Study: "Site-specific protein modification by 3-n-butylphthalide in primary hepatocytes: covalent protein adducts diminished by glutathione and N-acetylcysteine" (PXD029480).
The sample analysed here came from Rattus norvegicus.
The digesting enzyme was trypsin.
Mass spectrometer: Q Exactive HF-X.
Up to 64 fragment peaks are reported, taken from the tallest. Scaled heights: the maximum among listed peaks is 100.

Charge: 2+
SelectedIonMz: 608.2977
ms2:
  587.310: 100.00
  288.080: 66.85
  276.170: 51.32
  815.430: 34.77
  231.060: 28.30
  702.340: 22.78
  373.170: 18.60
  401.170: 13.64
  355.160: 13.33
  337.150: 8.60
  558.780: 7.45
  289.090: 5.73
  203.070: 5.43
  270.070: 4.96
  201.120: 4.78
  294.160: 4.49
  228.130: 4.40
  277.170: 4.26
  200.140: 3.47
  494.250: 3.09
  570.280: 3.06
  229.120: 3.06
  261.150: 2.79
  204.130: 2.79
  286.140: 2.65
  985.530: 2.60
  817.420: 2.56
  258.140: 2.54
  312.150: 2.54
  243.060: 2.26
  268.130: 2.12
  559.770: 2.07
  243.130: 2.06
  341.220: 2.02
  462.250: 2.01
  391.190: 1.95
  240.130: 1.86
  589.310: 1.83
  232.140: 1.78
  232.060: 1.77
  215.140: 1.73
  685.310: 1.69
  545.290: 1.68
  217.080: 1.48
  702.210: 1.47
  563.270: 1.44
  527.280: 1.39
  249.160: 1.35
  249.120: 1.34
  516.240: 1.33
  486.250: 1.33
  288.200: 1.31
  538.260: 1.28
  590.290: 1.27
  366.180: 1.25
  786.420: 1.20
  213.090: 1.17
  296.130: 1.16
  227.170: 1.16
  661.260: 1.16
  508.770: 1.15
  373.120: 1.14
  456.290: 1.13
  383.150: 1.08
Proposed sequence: DDGIIDPVDTR
ID confidence: firm, 99%
Other candidates: none found
Modifications: none; Formula: C50H82N14O21; Theoretical neutral mass: 1214.5779 Da; Precursor error: +2.4 ppm; Intensity explained: 76%; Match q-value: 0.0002; Neutral mass: 1214.581 Da; Peptide ends: one end was not made by the enzyme; Residues the ladder does not order: P7-V8, T10-R11
Fragment ions:
y2 276.170
y3 391.190
y5 587.310
y5++ 294.160
y6 702.340
y7 815.430
y9 985.530
b2 231.060
b3 288.080
b4 401.170
y5-NH3 570.280
y6-NH3 685.310
b3-H2O 270.070
b4-H2O 383.150
a2 203.070
a4 373.170
int DT 217.080
int DGI 286.140